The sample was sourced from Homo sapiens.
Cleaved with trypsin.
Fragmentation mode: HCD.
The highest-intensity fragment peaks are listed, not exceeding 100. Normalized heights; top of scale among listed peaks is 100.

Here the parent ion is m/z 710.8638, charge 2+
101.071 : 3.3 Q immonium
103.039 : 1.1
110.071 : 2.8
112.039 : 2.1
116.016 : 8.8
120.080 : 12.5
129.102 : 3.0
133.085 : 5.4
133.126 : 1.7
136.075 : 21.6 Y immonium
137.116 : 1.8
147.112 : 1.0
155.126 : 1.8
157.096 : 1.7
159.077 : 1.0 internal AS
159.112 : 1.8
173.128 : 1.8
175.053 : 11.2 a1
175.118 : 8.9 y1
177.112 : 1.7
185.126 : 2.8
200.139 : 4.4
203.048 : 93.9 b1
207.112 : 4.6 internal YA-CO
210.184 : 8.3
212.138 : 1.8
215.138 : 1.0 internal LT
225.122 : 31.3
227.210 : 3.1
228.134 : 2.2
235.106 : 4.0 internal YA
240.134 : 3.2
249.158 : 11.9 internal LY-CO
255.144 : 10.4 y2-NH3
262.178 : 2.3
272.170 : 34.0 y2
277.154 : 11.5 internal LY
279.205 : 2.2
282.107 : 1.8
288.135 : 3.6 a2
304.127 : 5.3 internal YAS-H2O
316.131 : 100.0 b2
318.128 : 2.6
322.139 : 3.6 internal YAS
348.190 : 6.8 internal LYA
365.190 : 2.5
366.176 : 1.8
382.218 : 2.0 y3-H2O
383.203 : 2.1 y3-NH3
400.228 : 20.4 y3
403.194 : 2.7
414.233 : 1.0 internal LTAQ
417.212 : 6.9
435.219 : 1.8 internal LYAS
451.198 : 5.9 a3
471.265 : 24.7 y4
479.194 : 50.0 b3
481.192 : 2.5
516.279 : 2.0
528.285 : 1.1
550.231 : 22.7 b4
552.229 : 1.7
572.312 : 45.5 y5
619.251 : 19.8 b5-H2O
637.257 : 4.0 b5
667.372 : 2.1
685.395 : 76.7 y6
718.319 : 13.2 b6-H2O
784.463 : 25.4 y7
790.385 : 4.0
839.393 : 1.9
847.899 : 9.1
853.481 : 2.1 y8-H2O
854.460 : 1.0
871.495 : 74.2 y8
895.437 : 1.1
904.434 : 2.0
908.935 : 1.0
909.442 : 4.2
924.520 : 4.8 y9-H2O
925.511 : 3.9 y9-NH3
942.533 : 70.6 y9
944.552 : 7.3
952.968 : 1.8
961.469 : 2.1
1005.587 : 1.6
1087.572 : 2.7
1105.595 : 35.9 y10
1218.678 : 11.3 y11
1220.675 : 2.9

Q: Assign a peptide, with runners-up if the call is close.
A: (ac)-C(cam)LYASVLTAQPR
Confidence: near certain